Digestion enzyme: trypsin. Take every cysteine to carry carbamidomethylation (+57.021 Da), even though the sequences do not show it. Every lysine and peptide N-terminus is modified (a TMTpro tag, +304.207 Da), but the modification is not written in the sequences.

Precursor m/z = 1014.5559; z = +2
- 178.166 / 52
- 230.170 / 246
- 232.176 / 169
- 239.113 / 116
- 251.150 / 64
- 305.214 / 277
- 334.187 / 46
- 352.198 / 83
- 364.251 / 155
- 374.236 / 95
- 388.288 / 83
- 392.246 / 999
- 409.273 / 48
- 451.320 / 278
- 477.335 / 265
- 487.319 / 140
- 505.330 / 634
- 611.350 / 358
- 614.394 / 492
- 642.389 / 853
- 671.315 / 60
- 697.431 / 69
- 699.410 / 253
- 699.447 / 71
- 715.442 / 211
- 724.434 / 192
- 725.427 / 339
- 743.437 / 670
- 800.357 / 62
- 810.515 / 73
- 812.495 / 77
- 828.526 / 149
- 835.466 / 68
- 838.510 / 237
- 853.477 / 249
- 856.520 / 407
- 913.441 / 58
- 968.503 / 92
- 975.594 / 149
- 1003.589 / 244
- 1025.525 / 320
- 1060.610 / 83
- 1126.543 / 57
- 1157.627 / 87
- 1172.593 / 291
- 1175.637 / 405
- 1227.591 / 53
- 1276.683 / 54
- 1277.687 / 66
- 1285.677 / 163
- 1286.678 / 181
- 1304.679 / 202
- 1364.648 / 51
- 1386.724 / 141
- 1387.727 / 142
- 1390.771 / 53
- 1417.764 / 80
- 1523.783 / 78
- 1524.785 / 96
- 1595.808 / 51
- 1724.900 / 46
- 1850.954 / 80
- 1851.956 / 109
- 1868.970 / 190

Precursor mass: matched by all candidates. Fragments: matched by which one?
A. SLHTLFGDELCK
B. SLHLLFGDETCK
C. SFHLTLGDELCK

A fits best.

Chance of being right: 99%
Peak assignments:
- 451.32: y1 +K
- 611.35: y2 +C
- 724.43: y3 +L
- 853.48: y4 +E
- 968.50: y5 +D
- 1025.53: y6 +G
- 1172.59: y7 +F
- 1285.68: y8 +L
- 1386.72: y9 +T
- 1523.78: y10 +H
- 392.25: b1 +S
- 505.33: b2 +L
- 642.39: b3 +H
- 743.44: b4 +T
- 856.52: b5 +L
- 1003.59: b6 +F
- 1060.61: b7 +G
- 1175.64: b8 +D
- 1304.68: b9 +E
- 1417.76: b10 +L
- 835.47: y4-H2O
- 487.32: b2-H2O
- 725.43: b4-H2O
- 838.51: b5-H2O
- 1157.63: b8-H2O
- 1286.68: b9-H2O
- 364.25: a1
- 477.34: a2
- 614.39: a3
- 715.44: a4
- 828.53: a5
- 975.59: a6
- 1276.68: a9
- 239.11: internal HT
- 251.15: internal LH
- 334.19: internal LHT-H2O
- 352.20: internal LHT
- 305.21: whole tag
- 1277.69: a9+i
- 1387.73: y9+i
- 1524.79: y10+i